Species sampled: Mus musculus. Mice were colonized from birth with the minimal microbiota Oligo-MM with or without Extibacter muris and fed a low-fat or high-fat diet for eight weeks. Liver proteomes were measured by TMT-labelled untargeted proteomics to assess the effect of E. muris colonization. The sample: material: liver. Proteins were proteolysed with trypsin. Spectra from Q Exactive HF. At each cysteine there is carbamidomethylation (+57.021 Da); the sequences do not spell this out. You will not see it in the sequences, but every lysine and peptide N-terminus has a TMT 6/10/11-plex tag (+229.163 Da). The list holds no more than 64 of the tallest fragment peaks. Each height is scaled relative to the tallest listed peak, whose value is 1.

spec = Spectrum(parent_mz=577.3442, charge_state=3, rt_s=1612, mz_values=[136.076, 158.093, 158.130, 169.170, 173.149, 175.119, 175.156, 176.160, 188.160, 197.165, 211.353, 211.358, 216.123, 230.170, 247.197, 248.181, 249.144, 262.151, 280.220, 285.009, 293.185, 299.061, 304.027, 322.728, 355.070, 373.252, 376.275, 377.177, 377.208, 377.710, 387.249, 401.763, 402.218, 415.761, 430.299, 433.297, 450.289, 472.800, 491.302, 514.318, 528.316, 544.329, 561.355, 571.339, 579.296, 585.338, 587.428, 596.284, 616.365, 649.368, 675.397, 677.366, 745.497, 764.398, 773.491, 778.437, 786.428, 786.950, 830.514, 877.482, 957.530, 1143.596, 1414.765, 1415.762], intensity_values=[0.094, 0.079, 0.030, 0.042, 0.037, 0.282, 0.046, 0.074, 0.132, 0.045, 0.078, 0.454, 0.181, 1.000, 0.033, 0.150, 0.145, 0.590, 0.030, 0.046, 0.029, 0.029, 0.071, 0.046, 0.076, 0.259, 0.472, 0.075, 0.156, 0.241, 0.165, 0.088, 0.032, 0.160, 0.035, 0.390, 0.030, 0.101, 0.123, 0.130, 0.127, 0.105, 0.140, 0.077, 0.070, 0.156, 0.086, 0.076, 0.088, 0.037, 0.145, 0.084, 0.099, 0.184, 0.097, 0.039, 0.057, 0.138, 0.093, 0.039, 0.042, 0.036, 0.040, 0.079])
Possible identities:
1) KGEGPQNQGK (firm)
Molecular formula: C66[13C]12H131N18[15N]3O22
Precursor mass error: +1.0 ppm
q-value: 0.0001
From protein: Ribosome-binding protein 1 (Rrbp1, Q99PL5)
Observed mass: 1729.011 Da
Order taken from the database: P5-Q6
Matched peaks:
376.275	y1
433.297	y2
561.355	y3
675.397	y4
957.530	y7
1143.596	y9
587.428	b1
322.728	b2(2+)
773.491	b3
387.249	b3(2+)
830.514	b4
415.761	b4(2+)
528.316	b6(2+)
585.338	b7(2+)
649.368	b8(2+)
544.329	y3-NH3
786.428	y5-NH3
745.497	a3
571.339	p-H2O(3+)
230.170	whole tag